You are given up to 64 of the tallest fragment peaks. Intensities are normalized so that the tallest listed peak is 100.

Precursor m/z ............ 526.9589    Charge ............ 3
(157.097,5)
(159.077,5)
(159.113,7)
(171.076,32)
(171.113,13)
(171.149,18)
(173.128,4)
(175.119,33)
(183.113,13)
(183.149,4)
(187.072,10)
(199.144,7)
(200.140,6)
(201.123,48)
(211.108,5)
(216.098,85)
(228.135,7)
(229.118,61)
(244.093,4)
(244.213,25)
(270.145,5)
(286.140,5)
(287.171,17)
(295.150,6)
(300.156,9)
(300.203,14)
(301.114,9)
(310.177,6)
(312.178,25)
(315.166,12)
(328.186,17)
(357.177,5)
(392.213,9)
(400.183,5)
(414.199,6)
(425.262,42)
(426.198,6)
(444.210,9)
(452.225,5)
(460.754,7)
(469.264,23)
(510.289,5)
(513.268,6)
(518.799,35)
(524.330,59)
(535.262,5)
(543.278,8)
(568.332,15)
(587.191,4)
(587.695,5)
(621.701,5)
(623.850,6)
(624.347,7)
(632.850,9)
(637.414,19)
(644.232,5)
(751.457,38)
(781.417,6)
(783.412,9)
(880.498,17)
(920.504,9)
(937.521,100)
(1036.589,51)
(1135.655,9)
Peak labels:
ion	m/z
int. VG	157.097
int. GE-CO	159.077
int. AV	171.113
int. VV-CO	171.149
y1	175.119
int. GE	187.072
int. VV	199.144
int. NI-CO	200.140
int. VE-CO	201.123
int. VE-H2O	211.108
b3	216.098
int. NI	228.135
int. VE	229.118
int. EN	244.093
int. VGE	286.140
a4	287.171
y2-NH3	295.150
int. AVE	300.156
int. GEN	301.114
int. VEV-H2O	310.177
y2	312.178
b4	315.166
int. VEV	328.186
int. ENI	357.177
int. VGEN	400.183
int. GENI	414.199
y3	425.262
b5-H2O	426.198
b5	444.210
y8-NH3(2+)	460.754
y8(2+)	469.264
y9-NH3(2+)	510.289
y9(2+)	518.799
y4	524.330
b6	543.278
y10(2+)	568.332
y11-H2O(2+)	623.850
y11-H2O(2+) iso1	624.347
y11(2+)	632.850
y5	637.414
y6	751.457
y7	880.498
y8	937.521
y9	1036.589
y10	1135.655
Top hit: SGAVEVVGENIVLHR [99%]
Calculated mass: 1577.8526 Da | Intensity explained: 84% | Bond coverage: 12 of 14 | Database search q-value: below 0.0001 | Organism: Entamoeba histolytica | Precursor neutral mass: 1577.855 Da | Order taken from the database: S1-A3

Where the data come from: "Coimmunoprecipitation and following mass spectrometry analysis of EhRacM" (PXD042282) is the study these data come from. Sample source (organism): Entamoeba histolytica HM-1:IMSS. Recorded for this sample: strain: HM-1:IMSS; material: trophozoites; genotype: HA-EhRacM overexpression; treatment: DSP crosslinking; medium: BIS medium; extract: anti-HA co-immunoprecipitation eluate. Proteins were digested with trypsin. Tandem mass spectra were obtained on Orbitrap Fusion Lumos.